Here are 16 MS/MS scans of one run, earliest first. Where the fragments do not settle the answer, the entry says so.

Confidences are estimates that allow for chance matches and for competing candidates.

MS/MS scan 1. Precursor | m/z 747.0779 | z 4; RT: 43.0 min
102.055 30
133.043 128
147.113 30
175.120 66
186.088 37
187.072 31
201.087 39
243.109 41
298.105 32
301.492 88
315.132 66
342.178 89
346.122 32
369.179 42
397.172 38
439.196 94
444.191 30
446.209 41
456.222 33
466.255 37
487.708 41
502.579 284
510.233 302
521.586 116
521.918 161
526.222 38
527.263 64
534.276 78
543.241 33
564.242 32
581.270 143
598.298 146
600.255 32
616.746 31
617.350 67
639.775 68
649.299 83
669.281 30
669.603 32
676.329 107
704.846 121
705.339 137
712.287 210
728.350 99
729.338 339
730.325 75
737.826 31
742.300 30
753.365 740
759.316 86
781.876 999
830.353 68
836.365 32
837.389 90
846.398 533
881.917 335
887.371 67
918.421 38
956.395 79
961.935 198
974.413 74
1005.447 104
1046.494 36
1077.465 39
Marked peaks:
- y15^2+, 781.876
- y14^2+, 753.365
- y16^2+, 846.398
- y17^2+, 881.917
- y14^3+, 502.579
- y18^2+, 961.935
- y15^3+ isotope, 521.918
- imm. C(cam), 133.043
- y13^2+, 704.846
- y15^3+, 521.586
- y12^2+, 676.329
- y19^2+, 1005.447
- y16-H2O^2+, 837.389
- b7, 759.316
- b10-H2O, 956.395
- b10, 974.413
- b8, 830.353
- b9, 887.371
- y1, 175.120
- b3, 315.132
- internal GGQ, 243.109
- y21^2+, 1077.465
- internal AE, 201.087
- b5-NH3, 526.222
- b4-NH3, 397.172
- b2, 186.088
- y4, 466.255
- b5, 543.241
- b3-NH3, 298.105
- internal GE, 187.072
- b7-NH3, 742.300
- imm. E, 102.055
Peptide call: QGEVETDAGSSC(cam)AEGPGGQEQESARPHGR as its M+2 isotope
Reliability: 99%
Modifications: carbamidomethylation on C12
Monoisotopic mass: 2982.2758 Da
Cleavages seen: 16 of 28
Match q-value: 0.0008

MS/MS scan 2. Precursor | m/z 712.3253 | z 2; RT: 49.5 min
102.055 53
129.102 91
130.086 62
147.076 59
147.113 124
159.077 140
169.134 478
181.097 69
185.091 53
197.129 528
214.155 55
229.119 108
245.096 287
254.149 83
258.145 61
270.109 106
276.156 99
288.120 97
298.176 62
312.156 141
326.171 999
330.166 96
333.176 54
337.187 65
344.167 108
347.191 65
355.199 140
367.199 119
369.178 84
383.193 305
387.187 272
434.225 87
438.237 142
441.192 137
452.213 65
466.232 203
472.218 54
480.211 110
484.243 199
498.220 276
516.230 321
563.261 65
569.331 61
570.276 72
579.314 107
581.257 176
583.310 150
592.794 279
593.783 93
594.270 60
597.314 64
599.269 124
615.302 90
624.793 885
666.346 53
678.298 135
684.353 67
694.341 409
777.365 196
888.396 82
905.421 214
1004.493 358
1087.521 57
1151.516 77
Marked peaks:
- y11^2+, 624.793
- y9, 1004.493
- y11-CH4SO^2+, 592.794
- y8, 905.421
- y7, 777.365
- y6, 678.298
- y1, 147.113
- internal PM(ox)V, 344.167
- internal ETG-H2O, 270.109
- y2, 276.156
- internal ETG, 288.120
- y1-H2O, 129.102
- y4, 434.225
- y8-NH3, 888.396
- y10, 1151.516
- y5, 563.261
- y1-NH3, 130.086
- y2-H2O, 258.145
- a2, 147.076
- y10-CH4SO, 1087.521
- y3, 333.176
- imm. E, 102.055
Peptide call: SSPM(ox)VQVDETGEK as its M+1 isotope
Reliability: 99%
Modifications: oxidation on M4
Monoisotopic mass: 1421.6344 Da
Cleavages seen: 11 of 12
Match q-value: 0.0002

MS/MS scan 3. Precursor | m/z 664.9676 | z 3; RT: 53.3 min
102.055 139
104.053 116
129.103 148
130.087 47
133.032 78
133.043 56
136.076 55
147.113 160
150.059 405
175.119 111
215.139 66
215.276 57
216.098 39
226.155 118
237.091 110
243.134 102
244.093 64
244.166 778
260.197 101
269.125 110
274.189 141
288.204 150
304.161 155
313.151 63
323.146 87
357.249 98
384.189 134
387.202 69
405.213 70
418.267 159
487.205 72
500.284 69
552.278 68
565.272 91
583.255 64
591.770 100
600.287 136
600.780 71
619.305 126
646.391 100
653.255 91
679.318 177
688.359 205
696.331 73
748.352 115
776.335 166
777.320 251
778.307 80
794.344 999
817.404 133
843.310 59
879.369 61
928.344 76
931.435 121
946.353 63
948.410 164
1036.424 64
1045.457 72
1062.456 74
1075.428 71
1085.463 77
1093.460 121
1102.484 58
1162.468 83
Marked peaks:
- b6, 794.344
- y2, 244.166
- b6-NH3, 777.320
- y6, 688.359
- b5, 679.318
- b6-H2O, 776.335
- b8, 948.410
- y1, 147.113
- y1-H2O, 129.103
- imm. E, 102.055
- y11^2+, 600.287
- y7, 817.404
- y8, 931.435
- y2-H2O, 226.155
- internal PGN, 269.125
- internal LE, 243.134
- y11-NH3^2+, 591.770
- y3, 357.249
- b4, 565.272
- b2, 323.146
- y10-NH3, 1085.463
- b9, 1062.456
- internal LE-CO, 215.139
- internal EN, 244.093
- y10, 1102.484
- y1-NH3, 130.087
- internal EN-CO, 216.098
Peptide call: (cam)-QHLENDPGNNEDTDIPK
Reliability: 55%
Close rivals: QH(cam)LENDPGNNEDTDIPK, probability 20%

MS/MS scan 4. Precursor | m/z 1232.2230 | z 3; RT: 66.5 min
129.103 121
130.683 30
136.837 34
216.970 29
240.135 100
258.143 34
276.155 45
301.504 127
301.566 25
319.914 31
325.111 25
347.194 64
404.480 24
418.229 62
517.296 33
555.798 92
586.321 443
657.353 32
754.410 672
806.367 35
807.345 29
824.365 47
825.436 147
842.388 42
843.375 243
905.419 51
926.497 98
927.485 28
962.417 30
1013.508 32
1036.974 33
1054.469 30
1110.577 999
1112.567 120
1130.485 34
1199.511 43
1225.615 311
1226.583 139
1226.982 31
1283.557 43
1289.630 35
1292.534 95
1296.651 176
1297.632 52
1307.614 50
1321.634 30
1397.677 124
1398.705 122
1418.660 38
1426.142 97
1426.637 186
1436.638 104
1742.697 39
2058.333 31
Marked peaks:
- y12, 1110.577
- y8, 754.410
- y6, 586.321
- y13, 1225.615
- y31^2+, 1426.637
- y14, 1296.651
- y9, 825.436
- y15, 1397.677
- y1-H2O, 129.103
- b13, 1436.638
- internal APA, 240.135
- y10, 926.497
- b26^2+, 1292.534
- y12^2+, 555.798
- y3, 347.194
- y4, 418.229
- b12, 1307.614
- b7-H2O, 824.365
- y2, 276.155
- b26-H2O^2+, 1283.557
- b24^2+, 1199.511
- b7, 842.388
- b13-H2O, 1418.660
- y2-H2O, 258.143
- y23^2+, 1036.974
- y7, 657.353
- y11, 1013.508
- b9, 1054.469
Peptide call: EEQKPTEPN(deam)GPVEGQGDGSSGSQTADPSTAPAPAAAEK as its M+1 isotope
Reliability: 90%
Modifications: deamidation on N9
Monoisotopic mass: 3692.6562 Da
Cleavages seen: 18 of 37

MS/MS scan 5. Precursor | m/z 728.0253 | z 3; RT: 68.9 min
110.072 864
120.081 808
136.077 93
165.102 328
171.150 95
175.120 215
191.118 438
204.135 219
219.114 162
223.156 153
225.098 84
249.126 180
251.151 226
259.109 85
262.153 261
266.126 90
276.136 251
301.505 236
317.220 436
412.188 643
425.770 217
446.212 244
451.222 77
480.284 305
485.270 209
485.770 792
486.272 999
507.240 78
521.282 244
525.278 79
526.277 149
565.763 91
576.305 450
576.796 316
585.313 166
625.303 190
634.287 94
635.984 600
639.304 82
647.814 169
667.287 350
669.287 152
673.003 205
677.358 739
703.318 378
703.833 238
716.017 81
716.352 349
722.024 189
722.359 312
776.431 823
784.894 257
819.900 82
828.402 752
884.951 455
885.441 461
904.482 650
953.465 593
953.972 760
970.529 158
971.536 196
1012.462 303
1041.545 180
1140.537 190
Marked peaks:
- imm. H, 110.072
- y7, 776.431
- imm. F, 120.081
- y16^2+ isotope, 953.972
- y14^2+, 828.402
- y6, 677.358
- y8, 904.482
- y16^3+, 635.984
- y16^2+, 953.465
- y15^2+, 884.951
- y5, 576.305
- b11^2+, 703.318
- y12^2+, 716.352
- y10-NH3^2+, 576.796
- prec-NH3^3+ isotope, 722.359
- b8, 1012.462
- y2, 262.153
- y13^2+, 784.894
- b2, 276.136
- y9^2+, 521.282
- internal HL, 251.151
- y1, 175.120
- b9, 1140.537
- prec-NH3^3+, 722.024
- y9, 1041.545
- y10^2+, 585.313
- internal HL-CO, 223.156
- b4, 526.277
- internal QH, 266.126
- b2-NH3, 259.109
- internal SH, 225.098
- b10^2+, 639.304
- y14-NH3^2+, 819.900
Peptide call: FQHLSHFDQHQVTSQVSR as its M+1 isotope
Reliability: 99%
Modifications: none
Monoisotopic mass: 2180.0511 Da
Cleavages seen: 13 of 17
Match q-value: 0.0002

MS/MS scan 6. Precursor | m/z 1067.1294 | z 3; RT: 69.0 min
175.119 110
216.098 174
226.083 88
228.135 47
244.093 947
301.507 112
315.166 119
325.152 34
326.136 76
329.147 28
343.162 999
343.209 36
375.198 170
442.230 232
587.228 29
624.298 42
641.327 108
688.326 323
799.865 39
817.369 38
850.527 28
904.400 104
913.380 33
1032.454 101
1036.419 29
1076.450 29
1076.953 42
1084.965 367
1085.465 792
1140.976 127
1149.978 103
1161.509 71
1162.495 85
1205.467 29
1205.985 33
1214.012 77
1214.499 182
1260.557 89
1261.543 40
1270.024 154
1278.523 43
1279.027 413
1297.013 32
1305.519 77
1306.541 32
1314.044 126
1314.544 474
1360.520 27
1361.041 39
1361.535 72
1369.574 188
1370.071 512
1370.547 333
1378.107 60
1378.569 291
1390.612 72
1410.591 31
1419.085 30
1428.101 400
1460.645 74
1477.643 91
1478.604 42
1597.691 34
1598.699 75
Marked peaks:
- b3, 343.162
- b2, 244.093
- y19^2+, 1085.465
- y24-NH3^2+, 1370.071
- y23^2+, 1314.544
- y22^2+, 1279.027
- y25^2+, 1428.101
- y6, 688.326
- y24^2+, 1378.569
- b4, 442.230
- y24-H2O^2+, 1369.574
- y21^2+, 1214.499
- a2, 216.098
- y3, 375.198
- y22-H2O^2+, 1270.024
- y20-H2O^2+, 1140.976
- a3, 315.166
- y1, 175.119
- b6, 641.327
- y8, 904.400
- y20^2+, 1149.978
- y9, 1032.454
- y26^2+, 1477.643
- y11, 1260.557
- b2-H2O, 226.083
- y23-H2O^2+, 1305.519
- b3-NH3, 326.136
- y14 isotope, 1598.699
- y13, 1460.645
- y10, 1161.509
- internal VQ, 228.135
- y19-NH3^2+, 1076.953
- b6-NH3, 624.298
- y7, 817.369
- y14, 1597.691
- b3-H2O, 325.152
- y21-NH3^2+, 1205.985
- y25-H2O^2+, 1419.085
- y19-H2O^2+, 1076.450
- internal QAE, 329.147
Peptide call: NEVVQAEEEPC(cam)GEQ(deam)HAEVEQSEPTDAER as its M+2 isotope
Reliability: 80%

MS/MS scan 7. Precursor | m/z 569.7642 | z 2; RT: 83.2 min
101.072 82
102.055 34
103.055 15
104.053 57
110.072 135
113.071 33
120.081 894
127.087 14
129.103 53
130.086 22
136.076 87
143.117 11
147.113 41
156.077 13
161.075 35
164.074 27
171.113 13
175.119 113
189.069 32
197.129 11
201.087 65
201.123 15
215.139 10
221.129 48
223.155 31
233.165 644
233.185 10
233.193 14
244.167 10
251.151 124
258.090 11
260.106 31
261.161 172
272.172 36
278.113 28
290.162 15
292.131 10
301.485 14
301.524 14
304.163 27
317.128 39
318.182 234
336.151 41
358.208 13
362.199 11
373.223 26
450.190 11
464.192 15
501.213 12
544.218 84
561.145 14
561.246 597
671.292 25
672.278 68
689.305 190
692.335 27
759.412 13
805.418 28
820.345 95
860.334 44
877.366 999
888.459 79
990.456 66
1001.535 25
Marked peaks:
- y7, 877.366
- imm. F, 120.081
- a2, 233.165
- y4, 561.246
- b3, 318.182
- y5, 689.305
- b2, 261.161
- y1, 175.119
- y6, 820.345
- y4-NH3, 544.218
- imm. Q, 101.072
- y5-NH3, 672.278
- y8, 990.456
- imm. M, 104.053
- y7-NH3, 860.334
- y5-H2O^2+, 336.151
- internal GMQ, 317.128
- internal GM-CO, 161.075
- imm. E, 102.055
- internal GM, 189.069
- internal MQ, 260.106
- y2, 304.163
- y5-H2O, 671.292
- y3, 464.192
- internal LG, 171.113
- internal LG-CO, 143.117
- internal PC(cam), 258.090
Peptide call: FLGMQPC(cam)ER as its M+1 isotope
Reliability: 99%
Modifications: carbamidomethylation on C7
Monoisotopic mass: 1136.5107 Da
Cleavages seen: 8 of 8
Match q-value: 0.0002

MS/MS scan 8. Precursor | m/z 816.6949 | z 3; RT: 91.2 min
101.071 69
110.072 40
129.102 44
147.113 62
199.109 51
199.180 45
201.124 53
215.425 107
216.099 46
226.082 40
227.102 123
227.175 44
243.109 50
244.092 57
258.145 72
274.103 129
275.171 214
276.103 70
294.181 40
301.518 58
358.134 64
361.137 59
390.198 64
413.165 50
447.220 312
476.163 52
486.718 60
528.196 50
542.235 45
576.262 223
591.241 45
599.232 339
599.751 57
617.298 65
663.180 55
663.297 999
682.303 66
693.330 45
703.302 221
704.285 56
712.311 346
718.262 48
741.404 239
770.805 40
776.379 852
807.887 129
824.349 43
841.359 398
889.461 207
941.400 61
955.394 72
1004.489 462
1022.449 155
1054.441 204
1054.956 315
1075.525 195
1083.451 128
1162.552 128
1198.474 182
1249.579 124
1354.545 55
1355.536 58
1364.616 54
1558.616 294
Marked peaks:
- y6, 663.297
- y7, 776.379
- y9, 1004.489
- b8, 841.359
- b7, 712.311
- b6, 599.232
- y4, 447.220
- b15, 1558.616
- y5, 576.262
- y2, 275.171
- y8, 889.461
- y10, 1075.525
- b11, 1198.474
- internal SAD, 274.103
- y11, 1162.552
- b10, 1083.451
- y12, 1249.579
- b9, 955.394
- y2-NH3, 258.145
- imm. Q, 101.071
- internal NQD, 358.134
- y3, 390.198
- y1, 147.113
- internal DSSA, 361.137
- b13-NH3, 1355.536
- internal EN, 244.092
- b13-H2O, 1354.545
- y13, 1364.616
- internal IS, 201.124
- internal PDEGE, 528.196
- b4, 413.165
- internal NQ, 243.109
- internal EN-CO, 216.099
- internal II-CO, 199.180
- internal II, 227.175
- y1-H2O, 129.102
- internal EN-H2O, 226.082
Peptide call: APDEGELENQDSSADIISEGDQK as its M+1 isotope
Reliability: 98%
Modifications: none
Monoisotopic mass: 2446.0620 Da
Cleavages seen: 18 of 22
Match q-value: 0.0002

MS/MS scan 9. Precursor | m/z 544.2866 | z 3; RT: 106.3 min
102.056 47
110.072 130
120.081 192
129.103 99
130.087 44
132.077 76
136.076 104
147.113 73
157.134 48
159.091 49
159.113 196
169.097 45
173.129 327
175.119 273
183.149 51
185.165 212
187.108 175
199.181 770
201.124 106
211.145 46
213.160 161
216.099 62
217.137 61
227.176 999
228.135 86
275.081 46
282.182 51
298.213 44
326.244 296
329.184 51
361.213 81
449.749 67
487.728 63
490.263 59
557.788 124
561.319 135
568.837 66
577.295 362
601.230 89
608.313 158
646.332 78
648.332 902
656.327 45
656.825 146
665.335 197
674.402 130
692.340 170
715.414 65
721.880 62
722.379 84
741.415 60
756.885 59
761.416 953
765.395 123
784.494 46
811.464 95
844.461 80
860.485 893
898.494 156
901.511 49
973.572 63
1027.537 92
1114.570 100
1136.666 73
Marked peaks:
- y1, 175.119
- y11^2+, 665.335
- a2, 159.113
- b2, 187.108
- y10^2+, 608.313
- y7, 898.494
- y11-NH3^2+, 656.825
- y4, 561.319
- imm. H, 110.072
- y5, 674.402
- y9^2+, 557.788
- y13^2+, 765.395
- y9, 1114.570
- y6, 811.464
- y8, 1027.537
- y12^2+ isotope, 722.379
- y7^2+, 449.749
- y12^2+, 721.880
- y13-NH3^2+, 756.885
- internal LNT, 329.184
- b3-H2O, 282.182
- imm. E, 102.056
- y11-H2O^2+, 656.327
- b2-H2O, 169.097
Peptide call: VSLNTSESHIC(cam)LIR as its M+2 isotope
Reliability: 99%
Modifications: carbamidomethylation on C11
Monoisotopic mass: 1627.8352 Da
Cleavages seen: 11 of 13
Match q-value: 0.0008

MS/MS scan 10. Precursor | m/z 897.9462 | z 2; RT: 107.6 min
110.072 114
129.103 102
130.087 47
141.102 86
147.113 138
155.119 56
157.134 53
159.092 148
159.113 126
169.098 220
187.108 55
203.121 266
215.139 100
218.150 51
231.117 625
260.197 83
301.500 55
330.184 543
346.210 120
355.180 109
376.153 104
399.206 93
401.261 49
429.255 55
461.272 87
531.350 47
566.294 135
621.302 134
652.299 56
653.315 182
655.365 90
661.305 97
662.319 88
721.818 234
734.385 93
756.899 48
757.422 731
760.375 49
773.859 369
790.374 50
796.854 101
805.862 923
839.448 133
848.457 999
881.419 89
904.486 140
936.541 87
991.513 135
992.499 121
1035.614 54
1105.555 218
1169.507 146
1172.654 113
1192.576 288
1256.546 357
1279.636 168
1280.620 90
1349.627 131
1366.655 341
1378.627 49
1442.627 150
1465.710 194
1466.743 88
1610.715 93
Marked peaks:
- y7, 757.422
- b2, 231.117
- b3, 330.184
- y13, 1366.655
- y11, 1192.576
- a2, 203.121
- y10, 1105.555
- y14, 1465.710
- y12, 1279.636
- y8, 904.486
- y1, 147.113
- y9, 991.513
- y13-NH3, 1349.627
- y3, 346.210
- y1-H2O, 129.103
- b4, 429.255
- y2, 218.150
- a4, 401.261
- y1-NH3, 130.087
Peptide call: VMVVSSSNSFPSNIQAK
Reliability: 90%
Modifications: none
Monoisotopic mass: 1793.8982 Da
Error: -11.3 ppm
Cleavages seen: 12 of 16
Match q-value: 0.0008

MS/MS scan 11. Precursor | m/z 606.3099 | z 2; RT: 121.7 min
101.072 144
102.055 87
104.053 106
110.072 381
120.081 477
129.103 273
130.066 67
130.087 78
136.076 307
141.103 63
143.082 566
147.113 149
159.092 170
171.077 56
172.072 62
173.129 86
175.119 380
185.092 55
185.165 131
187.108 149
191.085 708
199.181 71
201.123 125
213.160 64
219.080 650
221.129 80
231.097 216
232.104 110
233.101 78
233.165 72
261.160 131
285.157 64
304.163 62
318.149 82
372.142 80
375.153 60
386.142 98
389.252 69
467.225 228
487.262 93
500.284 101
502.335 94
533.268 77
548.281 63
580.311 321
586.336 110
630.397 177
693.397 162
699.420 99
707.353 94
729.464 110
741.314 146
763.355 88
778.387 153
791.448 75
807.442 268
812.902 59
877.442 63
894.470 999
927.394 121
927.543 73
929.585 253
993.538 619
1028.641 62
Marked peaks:
- y7, 894.470
- a2, 191.085
- b2, 219.080
- y8, 993.538
- y1, 175.119
- y4, 580.311
- imm. Y, 136.076
- y6, 807.442
- y3, 467.225
- y5, 693.397
- internal VS, 187.108
- imm. M, 104.053
- imm. E, 102.055
- b3, 318.149
- y7-NH3, 877.442
- y2, 304.163
Peptide call: SMVSNLLYER
Reliability: 99%
Modifications: none
Monoisotopic mass: 1210.6016 Da
Error: +3.0 ppm
Cleavages seen: 8 of 9
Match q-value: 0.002

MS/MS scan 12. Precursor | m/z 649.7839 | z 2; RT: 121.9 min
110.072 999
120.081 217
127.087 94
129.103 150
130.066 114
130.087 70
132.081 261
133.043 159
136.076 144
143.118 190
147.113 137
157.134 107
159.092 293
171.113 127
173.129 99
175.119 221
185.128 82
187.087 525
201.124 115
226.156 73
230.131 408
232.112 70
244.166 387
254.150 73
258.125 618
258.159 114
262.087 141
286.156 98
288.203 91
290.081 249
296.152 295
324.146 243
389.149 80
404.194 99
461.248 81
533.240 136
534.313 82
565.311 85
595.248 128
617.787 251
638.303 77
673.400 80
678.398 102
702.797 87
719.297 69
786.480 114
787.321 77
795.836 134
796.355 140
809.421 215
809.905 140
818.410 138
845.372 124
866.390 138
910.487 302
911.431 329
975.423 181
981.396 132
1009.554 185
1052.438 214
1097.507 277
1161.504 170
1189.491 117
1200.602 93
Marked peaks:
- imm. H, 110.072
- y7-CH4SO, 911.431
- a2, 296.152
- imm. W, 159.092
- y8-CH4SO, 1097.507
- prec-CH4SO^2+, 617.787
- b2, 324.146
- y1, 175.119
- imm. F, 120.081
- y7, 975.423
- y8, 1161.504
- imm. Y, 136.076
- y2, 288.203
Peptide call: HWDFDM(ox)YIR
Reliability: 50%

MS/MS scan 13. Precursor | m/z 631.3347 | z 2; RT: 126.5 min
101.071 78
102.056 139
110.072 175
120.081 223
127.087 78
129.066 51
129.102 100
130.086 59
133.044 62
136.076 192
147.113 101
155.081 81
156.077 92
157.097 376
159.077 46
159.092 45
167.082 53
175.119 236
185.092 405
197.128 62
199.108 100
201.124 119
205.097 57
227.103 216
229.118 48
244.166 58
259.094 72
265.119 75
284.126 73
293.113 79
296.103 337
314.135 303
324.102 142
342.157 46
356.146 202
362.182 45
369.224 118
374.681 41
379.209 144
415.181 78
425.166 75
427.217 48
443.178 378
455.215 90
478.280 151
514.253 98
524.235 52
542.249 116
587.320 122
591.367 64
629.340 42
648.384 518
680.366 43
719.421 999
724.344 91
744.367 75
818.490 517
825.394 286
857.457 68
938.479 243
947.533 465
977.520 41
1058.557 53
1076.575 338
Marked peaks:
- y7, 719.421
- y6, 648.384
- y8, 818.490
- y9, 947.533
- b2, 185.092
- b4, 443.178
- a2, 157.097
- y10, 1076.575
- b3, 314.135
- y1, 175.119
- imm. F, 120.081
- internal PE, 227.103
- internal PEE, 356.146
- y4, 478.280
- y3, 379.209
- imm. E, 102.056
- y11^2+, 587.320
- internal EV-CO, 201.124
- b5, 542.249
- internal PE-CO, 199.108
- a5, 514.253
- internal PEEV, 455.215
- a4, 415.181
- internal AG-CO, 101.071
- b4-H2O, 425.166
- internal EE, 259.094
- y5, 591.367
- internal GF, 205.097
- b2-H2O, 167.082
- y10-H2O, 1058.557
- b5-H2O, 524.235
- internal AG, 129.066
- internal EV, 229.118
- y3-NH3, 362.182
Peptide call: SPEEVAGLVGFR as its M+1 isotope
Reliability: 99%
Modifications: none
Monoisotopic mass: 1259.6510 Da
Cleavages seen: 10 of 11
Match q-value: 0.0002

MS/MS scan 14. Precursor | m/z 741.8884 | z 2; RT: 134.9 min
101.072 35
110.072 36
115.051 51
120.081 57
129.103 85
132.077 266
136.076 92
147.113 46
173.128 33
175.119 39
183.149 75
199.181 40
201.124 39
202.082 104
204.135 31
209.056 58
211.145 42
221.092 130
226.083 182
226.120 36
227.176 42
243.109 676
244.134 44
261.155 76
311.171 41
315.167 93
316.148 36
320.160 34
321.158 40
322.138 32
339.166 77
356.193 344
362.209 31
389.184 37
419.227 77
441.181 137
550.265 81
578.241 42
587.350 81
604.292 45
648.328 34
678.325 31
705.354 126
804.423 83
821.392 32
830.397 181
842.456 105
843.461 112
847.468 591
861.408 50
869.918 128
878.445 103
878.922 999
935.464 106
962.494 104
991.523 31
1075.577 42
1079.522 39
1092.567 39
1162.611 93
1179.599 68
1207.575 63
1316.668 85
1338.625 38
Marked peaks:
- y7, 847.468
- b2, 221.092
- y8, 962.494
- y10, 1162.611
- imm. Y, 136.076
- y5, 587.350
- y9, 1075.577
- y1, 175.119
- b4-H2O, 389.184
- b3, 320.160
Peptide call: YGVSLDPYPTITR as its M+1 isotope
Reliability: 99%
Modifications: none
Monoisotopic mass: 1480.7562 Da
Cleavages seen: 7 of 12
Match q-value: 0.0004

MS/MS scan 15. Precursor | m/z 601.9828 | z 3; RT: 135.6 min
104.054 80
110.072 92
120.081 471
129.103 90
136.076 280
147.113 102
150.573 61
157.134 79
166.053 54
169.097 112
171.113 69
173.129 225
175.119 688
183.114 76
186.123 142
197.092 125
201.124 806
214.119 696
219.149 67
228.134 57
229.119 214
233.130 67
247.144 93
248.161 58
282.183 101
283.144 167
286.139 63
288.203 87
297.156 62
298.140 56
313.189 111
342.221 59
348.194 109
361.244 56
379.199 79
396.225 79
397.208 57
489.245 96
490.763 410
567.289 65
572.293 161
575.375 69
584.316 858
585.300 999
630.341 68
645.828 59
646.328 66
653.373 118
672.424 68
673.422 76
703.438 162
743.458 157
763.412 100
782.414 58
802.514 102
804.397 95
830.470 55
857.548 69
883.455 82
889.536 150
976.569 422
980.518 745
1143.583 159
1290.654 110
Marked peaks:
- internal VT, 201.124
- y8, 980.518
- b2, 214.119
- y1, 175.119
- imm. F, 120.081
- y8^2+, 490.763
- imm. Y, 136.076
- internal VT-CO, 173.129
- internal VE, 229.119
- y9^2+, 572.293
- y9, 1143.583
- a2, 186.123
- b2-NH3, 197.092
- y5, 653.373
- b3, 313.189
- y10, 1290.654
- internal TVF, 348.194
- internal VF, 247.144
- imm. H, 110.072
- y2, 288.203
- b4-H2O, 396.225
- internal VT-H2O, 183.114
- internal VF-CO, 219.149
- y10^2+ isotope, 646.328
- y10^2+, 645.828
- y6, 782.414
- b4-NH3, 397.208
Peptide call: VNVTVFYPTEHVELR as its M+1 isotope
Reliability: 90%
Modifications: none
Monoisotopic mass: 1801.9363 Da
Cleavages seen: 9 of 14
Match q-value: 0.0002

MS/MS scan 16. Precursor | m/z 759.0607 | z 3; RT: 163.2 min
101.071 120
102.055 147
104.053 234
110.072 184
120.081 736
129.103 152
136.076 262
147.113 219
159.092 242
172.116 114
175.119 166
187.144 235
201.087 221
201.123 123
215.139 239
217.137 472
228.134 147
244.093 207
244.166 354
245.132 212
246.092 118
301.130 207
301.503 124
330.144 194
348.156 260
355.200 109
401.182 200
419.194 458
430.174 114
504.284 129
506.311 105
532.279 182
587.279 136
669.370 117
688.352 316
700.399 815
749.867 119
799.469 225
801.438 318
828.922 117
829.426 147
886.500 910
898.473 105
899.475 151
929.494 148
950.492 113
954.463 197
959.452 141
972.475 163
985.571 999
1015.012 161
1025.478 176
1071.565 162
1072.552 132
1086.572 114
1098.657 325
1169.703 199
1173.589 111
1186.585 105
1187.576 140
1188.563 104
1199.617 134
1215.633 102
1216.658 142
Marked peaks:
- imm. F, 120.081
- y2, 244.166
- y7, 801.438
- y6, 688.352
- imm. Y, 136.076
- y1, 147.113
- b9-H2O, 954.463
- imm. H, 110.072
- b9, 972.475
- y1-H2O, 129.103
- y8, 929.494
- imm. E, 102.055
- b15-NH3^2+, 829.426
- b11, 1199.617
- imm. Q, 101.071
- b6, 669.370
- b15-H2O^2+, 828.922
- y10-NH3, 1173.589
- y3-H2O, 355.200
- b5, 506.311
Peptide call: AALHLYSN(deam)TLNFQISEVEPK
Reliability: 85%
Modifications: deamidation on N8
Monoisotopic mass: 2274.1532 Da
Error: +3.1 ppm
Cleavages seen: 9 of 19
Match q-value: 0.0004

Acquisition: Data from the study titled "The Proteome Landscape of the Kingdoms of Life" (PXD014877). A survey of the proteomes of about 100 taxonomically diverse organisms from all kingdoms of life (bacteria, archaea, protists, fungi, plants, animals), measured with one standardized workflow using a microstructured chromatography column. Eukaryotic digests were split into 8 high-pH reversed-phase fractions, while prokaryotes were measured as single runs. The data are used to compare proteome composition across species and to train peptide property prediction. Experimental condition: organism: Gallus gallus; fraction: high-pH fraction 7. Digestion: trypsin. How were the spectra acquired? On Q Exactive, using HCD.